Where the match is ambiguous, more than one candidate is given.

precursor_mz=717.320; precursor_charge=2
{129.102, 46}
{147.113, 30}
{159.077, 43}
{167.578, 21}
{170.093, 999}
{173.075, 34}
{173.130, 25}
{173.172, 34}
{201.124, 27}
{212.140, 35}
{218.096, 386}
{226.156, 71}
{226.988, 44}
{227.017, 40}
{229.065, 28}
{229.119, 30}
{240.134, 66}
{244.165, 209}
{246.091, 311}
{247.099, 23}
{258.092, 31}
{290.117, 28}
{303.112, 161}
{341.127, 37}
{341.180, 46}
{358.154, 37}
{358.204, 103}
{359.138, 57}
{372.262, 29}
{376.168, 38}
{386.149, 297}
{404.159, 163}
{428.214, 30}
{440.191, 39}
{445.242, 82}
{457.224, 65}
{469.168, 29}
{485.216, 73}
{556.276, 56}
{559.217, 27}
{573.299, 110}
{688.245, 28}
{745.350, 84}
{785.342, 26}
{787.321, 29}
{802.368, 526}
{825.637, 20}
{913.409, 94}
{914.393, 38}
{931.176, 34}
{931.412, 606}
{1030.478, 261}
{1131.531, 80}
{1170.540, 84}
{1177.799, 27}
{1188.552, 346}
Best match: [Carbamidomethyl]-GMGTVEGGDQSNPK
Assignment confidence: 65%
Not ruled out: GM[Carbamidomethyl]GTVEGGDQSNPK (prob. 5%)
Same sequence; the site is what is uncertain.
Explained peaks (first sequence): 147.113 = y1; 244.165 = y2; 358.204 = y3; 445.242 = y4; 573.299 = y5; 745.350 = y7; 802.368 = y8; 931.412 = y9; 1030.478 = y10; 1131.531 = y11; 1188.552 = y12; 246.091 = b2; 303.112 = b3; 404.159 = b4; 129.102 = y1-H2O; 226.156 = y2-H2O; 341.180 = y3-NH3; 428.214 = y4-NH3; 556.276 = y5-NH3; 785.342 = y8-NH3; 913.409 = y9-H2O; 914.393 = y9-NH3; 1170.540 = y12-H2O; 386.149 = b4-H2O; 485.216 = b5-H2O; 218.096 = a2; 159.077 = int(GT); 173.130 = int(TV-CO); 201.124 = int(TV); 229.119 = int(VE); 290.117 = int(MGT)

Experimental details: In terms of species, the sample is from Homo sapiens. Proteolysis was carried out with trypsin. Run on Orbitrap Exploris 480, fragmented with HCD.